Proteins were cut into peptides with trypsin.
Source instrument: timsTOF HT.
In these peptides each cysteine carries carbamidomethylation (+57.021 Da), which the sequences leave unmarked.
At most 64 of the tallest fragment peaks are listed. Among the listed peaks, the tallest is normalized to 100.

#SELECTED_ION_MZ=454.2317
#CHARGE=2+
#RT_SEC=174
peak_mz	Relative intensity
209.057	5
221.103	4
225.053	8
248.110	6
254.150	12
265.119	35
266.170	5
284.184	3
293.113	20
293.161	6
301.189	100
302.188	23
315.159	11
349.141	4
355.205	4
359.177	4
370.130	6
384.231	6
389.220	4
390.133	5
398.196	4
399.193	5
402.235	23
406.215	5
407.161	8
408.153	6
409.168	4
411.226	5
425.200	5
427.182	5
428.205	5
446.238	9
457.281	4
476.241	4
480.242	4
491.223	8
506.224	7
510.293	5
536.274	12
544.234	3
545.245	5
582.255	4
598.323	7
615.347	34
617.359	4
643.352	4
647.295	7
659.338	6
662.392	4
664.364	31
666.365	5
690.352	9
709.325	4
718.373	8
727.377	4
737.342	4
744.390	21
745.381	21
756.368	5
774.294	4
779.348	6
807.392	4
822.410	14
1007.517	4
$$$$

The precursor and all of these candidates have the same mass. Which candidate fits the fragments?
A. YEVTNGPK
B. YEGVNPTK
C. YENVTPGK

Candidate C: YENVTPGK.

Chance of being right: 0.98
Identified fragments:
301.189	y3
402.235	y4
615.347	y6
744.390	y7
293.113	b2
407.161	b3
506.224	b4
598.323	y6-17
390.133	b3-17
265.119	a2